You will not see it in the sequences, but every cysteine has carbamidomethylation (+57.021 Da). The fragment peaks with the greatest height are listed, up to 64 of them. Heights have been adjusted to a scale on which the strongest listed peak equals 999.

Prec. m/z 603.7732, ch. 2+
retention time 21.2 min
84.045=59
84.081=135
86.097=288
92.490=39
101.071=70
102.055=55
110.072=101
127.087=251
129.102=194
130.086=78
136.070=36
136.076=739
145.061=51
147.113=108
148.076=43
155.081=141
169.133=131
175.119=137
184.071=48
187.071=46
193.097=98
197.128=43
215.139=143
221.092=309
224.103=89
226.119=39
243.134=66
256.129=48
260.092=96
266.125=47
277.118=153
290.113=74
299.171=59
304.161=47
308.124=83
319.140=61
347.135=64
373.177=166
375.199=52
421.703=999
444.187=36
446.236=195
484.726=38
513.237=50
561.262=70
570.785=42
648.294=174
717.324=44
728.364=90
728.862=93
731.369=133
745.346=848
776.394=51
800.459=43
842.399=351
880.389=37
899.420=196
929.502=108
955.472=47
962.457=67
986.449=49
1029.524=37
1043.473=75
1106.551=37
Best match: YGSGPPSDAAER (confident)
Modifications: none
Calculated monoisotopic mass: 1205.5313 Da
Precursor mass error: +0.5 ppm
Matched intensity: 65%
Source protein: Interferon-induced GTP-binding protein Mx (Mx1, D9I8B4)
Location: 323-334
Precursor neutral mass: 1205.532 Da
Residues the ladder does not order: none
Fragment assignments:
84.045: Imm-E-H2O
102.055: Imm-E
127.087: GP-CO internal
136.076: Imm-Y
145.061: GS internal
155.081: GP internal
175.119: y1+
187.071: DA internal
193.097: a2+
221.092: b2+
290.113: b3-H2O+
304.161: y2+
308.124: b3+
347.135: b4-H2O+
373.177: y7++
375.199: y3+
421.703: y8++
444.187: b5-H2O+
446.236: y4+
484.726: y10-H2O++
513.237: y11-H2O++
561.262: y5+
648.294: y6+
745.346: y7+
842.399: y8+
899.420: y9+
986.449: y10+
1043.473: y11+

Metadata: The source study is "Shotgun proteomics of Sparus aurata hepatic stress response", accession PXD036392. This one is from Sparus aurata. Conditions of this sample: material: liver; trial: overcrowding; time: 54 days. Protein digestion was performed with trypsin. Measured on Q Exactive.